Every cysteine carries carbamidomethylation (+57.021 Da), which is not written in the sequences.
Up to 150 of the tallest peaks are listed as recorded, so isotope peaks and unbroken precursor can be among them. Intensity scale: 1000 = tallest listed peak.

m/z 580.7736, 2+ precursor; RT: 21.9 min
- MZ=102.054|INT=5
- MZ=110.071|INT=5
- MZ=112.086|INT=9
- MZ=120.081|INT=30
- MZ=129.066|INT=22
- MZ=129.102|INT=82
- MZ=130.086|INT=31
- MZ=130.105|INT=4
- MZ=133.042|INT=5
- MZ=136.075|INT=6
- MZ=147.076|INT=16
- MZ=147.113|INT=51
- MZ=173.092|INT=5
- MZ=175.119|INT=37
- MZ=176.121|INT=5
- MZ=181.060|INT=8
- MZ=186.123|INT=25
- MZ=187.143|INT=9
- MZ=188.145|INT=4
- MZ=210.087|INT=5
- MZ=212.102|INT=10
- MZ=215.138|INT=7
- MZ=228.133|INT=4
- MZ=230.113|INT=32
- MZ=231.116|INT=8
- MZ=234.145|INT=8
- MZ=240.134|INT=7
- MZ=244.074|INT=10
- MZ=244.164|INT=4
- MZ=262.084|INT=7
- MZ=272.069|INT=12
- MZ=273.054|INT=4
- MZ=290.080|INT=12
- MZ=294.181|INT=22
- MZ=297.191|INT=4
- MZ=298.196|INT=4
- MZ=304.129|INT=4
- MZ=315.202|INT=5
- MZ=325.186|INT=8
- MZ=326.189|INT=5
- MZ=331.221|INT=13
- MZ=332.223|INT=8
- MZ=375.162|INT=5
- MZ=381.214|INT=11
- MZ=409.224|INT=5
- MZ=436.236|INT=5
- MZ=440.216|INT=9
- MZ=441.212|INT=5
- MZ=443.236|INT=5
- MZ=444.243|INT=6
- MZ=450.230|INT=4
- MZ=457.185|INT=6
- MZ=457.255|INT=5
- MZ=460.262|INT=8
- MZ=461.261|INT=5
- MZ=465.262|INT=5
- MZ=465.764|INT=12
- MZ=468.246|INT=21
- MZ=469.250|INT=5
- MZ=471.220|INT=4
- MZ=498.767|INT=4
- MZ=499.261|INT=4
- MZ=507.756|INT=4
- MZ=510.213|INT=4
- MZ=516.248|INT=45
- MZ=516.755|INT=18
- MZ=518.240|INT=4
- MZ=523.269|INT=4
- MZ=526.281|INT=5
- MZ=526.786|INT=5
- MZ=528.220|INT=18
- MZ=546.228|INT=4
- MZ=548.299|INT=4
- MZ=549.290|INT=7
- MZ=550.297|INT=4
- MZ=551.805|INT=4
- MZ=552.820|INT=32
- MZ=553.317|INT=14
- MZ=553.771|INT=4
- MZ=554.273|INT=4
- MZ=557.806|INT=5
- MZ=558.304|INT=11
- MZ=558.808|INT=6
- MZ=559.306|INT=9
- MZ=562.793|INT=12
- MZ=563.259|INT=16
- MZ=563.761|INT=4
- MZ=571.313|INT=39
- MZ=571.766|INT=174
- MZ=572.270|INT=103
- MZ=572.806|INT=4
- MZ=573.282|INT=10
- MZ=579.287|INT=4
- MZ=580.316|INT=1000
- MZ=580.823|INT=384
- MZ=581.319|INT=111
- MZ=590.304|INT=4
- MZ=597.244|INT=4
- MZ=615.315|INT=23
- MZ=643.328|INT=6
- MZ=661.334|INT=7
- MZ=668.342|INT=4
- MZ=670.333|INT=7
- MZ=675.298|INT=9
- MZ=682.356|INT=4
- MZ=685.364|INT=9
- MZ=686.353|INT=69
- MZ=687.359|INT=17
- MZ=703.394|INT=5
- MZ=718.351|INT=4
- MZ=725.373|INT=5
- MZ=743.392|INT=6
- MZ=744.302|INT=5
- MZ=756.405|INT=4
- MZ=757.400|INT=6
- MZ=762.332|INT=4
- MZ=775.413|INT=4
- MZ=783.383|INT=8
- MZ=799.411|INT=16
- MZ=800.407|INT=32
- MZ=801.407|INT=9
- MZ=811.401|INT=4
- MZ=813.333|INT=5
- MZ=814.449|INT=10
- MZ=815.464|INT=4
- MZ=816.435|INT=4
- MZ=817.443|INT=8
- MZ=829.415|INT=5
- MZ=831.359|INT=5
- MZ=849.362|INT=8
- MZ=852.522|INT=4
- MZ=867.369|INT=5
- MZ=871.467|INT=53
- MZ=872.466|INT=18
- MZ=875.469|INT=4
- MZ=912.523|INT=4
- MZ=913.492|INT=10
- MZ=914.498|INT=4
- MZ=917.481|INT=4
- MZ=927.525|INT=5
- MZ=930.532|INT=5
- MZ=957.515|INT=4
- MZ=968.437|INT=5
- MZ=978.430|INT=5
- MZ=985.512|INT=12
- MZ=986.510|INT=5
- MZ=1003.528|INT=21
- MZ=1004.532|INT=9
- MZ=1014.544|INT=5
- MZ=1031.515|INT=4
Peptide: ECGKAFSSFK (0.99)
Chemical formula: C51H77N13O16S | Calculated mass: 1159.5332 Da | Precursor mass error: -0.5 ppm | Explained intensity: 28% | Backbone bonds with an ion: 9 of 9 | Residues the ladder does not order: none
Peak annotations:
102.054: a1
120.081: F immonium
129.102: y1-H2O
130.086: y1-NH3
130.105: y1-H2O+i
133.042: C(cam) immonium
147.113: y1
186.123: int. GK
262.084: a2
272.069: b2-H2O
290.080: b2
294.181: y2
381.214: y3
436.236: y8²⁺
450.230: y4-H2O
457.185: b4-H2O
468.246: y4
469.250: y4+i
516.248: y9²⁺
518.240: a5
528.220: b5-H2O
546.228: b5
571.766: p-H2O²⁺
572.270: p-H2O²⁺+i
615.315: y5
668.342: y6-H2O
675.298: b6-H2O
686.353: y6
687.359: y6+i
762.332: b7-H2O
814.449: y7
849.362: b8-H2O
867.369: b8
871.467: y8
872.466: y8+i

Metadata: MS2 fragmentation method: HCD. Material: synthetic peptides.